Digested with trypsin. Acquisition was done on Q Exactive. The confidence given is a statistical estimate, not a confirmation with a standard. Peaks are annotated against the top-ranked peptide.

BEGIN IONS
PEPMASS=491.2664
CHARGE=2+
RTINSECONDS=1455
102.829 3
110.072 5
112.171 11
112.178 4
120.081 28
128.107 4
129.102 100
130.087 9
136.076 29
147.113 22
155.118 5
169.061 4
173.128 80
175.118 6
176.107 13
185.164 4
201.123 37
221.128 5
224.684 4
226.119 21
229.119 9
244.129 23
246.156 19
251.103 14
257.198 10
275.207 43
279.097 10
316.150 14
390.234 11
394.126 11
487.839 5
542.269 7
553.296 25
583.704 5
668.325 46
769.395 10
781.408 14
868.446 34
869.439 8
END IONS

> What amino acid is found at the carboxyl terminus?
K, lysine.

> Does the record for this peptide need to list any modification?
Nope.

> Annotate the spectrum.
147.113  y1 +K
275.207  y2 +K
390.234  y3 +D
553.296  y4 +Y
668.325  y5 +D
781.408  y6 +I
868.446  y7 +S
201.123  b2 +LS
129.102  y1-H2O
130.087  y1-NH3
257.198  y2-H2O
173.128  a2
229.119  internal ID
244.129  internal DK
251.103  internal DY-CO
279.097  internal DY
316.150  internal SID
394.126  internal DYD
136.076  immonium Y

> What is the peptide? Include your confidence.
LSIDYDKK
Confidence: 0.99

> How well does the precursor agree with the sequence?
m/z (calc) = 491.2662; error = +0.4 ppm.